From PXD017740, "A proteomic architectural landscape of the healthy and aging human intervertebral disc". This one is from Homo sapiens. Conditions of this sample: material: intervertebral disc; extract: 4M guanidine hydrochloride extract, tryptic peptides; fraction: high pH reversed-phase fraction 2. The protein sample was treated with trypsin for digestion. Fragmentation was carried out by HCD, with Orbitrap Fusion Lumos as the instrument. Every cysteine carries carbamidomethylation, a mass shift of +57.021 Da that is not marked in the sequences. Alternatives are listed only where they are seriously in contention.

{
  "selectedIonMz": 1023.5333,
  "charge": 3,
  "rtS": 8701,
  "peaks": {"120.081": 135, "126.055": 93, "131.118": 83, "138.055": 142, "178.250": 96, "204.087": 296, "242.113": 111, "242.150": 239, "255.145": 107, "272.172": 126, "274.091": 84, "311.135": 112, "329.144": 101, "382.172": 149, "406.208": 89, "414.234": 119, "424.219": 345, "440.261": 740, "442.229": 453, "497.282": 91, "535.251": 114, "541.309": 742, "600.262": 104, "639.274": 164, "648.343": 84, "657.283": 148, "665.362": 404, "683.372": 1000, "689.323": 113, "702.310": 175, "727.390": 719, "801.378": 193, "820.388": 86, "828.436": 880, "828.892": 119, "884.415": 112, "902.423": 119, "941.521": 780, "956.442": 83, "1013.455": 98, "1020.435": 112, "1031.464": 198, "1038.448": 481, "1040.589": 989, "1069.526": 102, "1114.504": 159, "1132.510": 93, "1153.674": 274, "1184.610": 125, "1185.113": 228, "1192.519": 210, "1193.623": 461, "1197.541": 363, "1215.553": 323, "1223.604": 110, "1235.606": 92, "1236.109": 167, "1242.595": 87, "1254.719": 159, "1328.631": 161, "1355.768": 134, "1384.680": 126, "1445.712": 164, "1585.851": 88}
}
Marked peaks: 272.172 (y2 +PR), 440.261 (y4 +PA), 541.309 (y5 +T), 727.390 (y6 +W), 828.436 (y7 +T), 941.521 (y8 +I), 1040.589 (y9 +V), 1153.674 (y10 +I), 1254.719 (y11 +T), 1355.768 (y12 +T), 1585.851 (y14 +TE), 1193.623 (y21++), 242.150 (b2 +LQ), 683.372 (b7), 1384.680 (b13), 255.145 (y2-NH3), 406.208 (y7-NH3++), 1184.610 (y21-H2O++), 1185.113 (y21-NH3++), 665.362 (b7-H2O), 242.113 (int. PGS), 329.144 (int. PGSS), 442.229 (int. PGSSI), 702.310 (int. PPYNTE)
Shortlist:
* LQPGSSIPPYNTEVTETTIVITWTPAPR	confident
Elemental formula: C139H218N34O44 | Cleavages seen: 14 of 27 | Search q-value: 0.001 | Source protein: Fibronectin (FN1, P02751) | Protein's organism: Homo sapiens | Precursor neutral mass: 3067.578 Da | Termini: one end was not made by the enzyme